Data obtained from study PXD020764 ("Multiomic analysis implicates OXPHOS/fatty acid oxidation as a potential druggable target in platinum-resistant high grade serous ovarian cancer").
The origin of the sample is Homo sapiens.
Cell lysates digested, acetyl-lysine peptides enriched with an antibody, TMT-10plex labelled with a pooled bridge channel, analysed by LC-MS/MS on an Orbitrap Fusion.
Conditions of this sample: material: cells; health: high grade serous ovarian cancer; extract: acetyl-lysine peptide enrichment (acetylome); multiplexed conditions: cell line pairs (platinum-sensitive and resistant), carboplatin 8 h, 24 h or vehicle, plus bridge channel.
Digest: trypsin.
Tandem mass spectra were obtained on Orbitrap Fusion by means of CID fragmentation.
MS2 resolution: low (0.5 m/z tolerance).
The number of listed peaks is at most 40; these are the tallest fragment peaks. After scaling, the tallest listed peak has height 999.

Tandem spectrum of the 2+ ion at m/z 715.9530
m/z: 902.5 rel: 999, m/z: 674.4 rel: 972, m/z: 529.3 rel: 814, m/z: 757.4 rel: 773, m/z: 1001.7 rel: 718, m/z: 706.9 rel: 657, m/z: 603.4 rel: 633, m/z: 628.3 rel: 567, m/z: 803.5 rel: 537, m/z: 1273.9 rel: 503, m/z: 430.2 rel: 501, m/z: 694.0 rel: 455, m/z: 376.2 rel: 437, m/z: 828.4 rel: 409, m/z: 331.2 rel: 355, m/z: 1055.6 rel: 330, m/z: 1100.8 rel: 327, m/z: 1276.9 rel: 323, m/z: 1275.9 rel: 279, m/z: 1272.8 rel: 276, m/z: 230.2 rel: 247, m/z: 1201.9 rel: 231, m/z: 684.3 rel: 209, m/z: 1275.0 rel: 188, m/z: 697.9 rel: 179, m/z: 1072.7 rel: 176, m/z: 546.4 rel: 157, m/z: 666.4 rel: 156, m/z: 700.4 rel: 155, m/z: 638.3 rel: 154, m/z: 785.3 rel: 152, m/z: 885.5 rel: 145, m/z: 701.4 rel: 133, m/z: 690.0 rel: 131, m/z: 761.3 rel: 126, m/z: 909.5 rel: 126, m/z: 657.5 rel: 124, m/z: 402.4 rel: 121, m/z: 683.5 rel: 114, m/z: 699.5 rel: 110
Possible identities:
1) (tmt)-TVVVEAGK(ac)K(tmt), probability 99%
Mods: a TMT 6/10/11-plex tag on the N-terminus, acetylation on K8 and a TMT 6/10/11-plex tag on K9; Elemental formula: C59[13C]8H117N13[15N]2O18; Theoretical neutral mass: 1429.8910 Da; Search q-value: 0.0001; Protein: TOX high mobility group box family member 4 (TOX4, O94842); Residues: 200-208; Order not shown by the fragments: none
Marked peaks:
y1 376.2
y2 546.4
y3 603.4
y4 674.4
y5 803.5
y6 902.5
y7 1001.7
y8 1100.8
b1 331.2
b2 430.2
b3 529.3
b4 628.3
b5 757.4
b6 828.4
b7 885.5
b8 1055.6
y5^2 or a2 402.4
precursor-18^2 706.9